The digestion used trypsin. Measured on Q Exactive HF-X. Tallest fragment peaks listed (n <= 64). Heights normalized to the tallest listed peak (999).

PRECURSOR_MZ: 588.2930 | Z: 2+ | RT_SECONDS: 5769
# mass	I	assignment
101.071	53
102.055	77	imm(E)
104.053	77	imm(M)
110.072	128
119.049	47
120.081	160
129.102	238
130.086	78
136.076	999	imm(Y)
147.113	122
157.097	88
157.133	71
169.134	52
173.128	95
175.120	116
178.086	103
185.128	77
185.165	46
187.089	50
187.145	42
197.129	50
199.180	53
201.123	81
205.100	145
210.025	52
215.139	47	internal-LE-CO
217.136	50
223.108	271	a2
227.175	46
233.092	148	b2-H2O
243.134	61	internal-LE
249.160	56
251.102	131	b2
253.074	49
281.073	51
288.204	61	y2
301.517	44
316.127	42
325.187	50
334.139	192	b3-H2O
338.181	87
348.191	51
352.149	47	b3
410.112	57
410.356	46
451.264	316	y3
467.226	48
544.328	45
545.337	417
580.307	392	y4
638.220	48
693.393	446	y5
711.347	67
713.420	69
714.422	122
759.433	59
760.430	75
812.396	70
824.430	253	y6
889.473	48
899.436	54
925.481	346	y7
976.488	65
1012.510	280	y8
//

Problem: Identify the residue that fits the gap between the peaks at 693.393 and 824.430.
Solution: gap=131.037; residue=methionine (M); residue mass=131.040

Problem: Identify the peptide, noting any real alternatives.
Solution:
1. YSTMLEYRL - 0.99